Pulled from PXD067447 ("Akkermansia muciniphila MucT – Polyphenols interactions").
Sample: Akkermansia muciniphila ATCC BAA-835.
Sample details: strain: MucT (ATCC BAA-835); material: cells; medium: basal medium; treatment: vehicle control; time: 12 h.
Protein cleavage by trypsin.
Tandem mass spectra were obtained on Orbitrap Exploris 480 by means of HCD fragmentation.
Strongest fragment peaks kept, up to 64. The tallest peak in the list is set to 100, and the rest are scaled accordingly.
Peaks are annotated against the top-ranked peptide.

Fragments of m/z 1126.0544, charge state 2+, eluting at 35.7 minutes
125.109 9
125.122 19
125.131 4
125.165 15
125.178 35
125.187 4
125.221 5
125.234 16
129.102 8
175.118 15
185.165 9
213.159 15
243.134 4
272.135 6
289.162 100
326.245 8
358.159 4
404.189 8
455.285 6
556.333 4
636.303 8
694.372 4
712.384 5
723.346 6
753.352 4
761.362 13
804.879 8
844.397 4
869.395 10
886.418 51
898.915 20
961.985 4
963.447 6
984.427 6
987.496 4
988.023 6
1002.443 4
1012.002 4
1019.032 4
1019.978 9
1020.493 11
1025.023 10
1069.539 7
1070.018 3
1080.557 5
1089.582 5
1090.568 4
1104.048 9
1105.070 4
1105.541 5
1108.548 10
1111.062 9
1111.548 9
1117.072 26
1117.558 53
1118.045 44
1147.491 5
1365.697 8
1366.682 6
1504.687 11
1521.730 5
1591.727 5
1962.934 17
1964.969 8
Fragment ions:
mz,ion
175.118,y1
185.165,a2
213.159,b2
243.134,int. LE
272.135,y2-NH3
289.162,y2
326.245,b3
404.189,y3
455.285,b4
556.333,b5
636.303,int. PLFYD
712.384,b7-H2O
723.346,y5
761.362,y11++
804.879,y12++
869.395,y6-NH3
886.418,y6
898.915,y14++
963.447,y15++
984.427,y7-NH3
1019.978,y16++
1117.558,precursor-NH3++
1147.491,y8-NH3
1365.697,b12
1504.687,y11-NH3
1521.730,y11
1591.727,y12-NH3
1962.934,b16
Best hit: IVLETSSPLFYDYYRDNR, near certain, 99%
Formula: C103H151N25O32; Mass error: -0.6 ppm; Share of listed intensity explained: 56%; Bonds covered: 11 of 17; Organism: Akkermansia muciniphila; Residues the ladder does not order: I1-V2, P8-D12, Y14-R15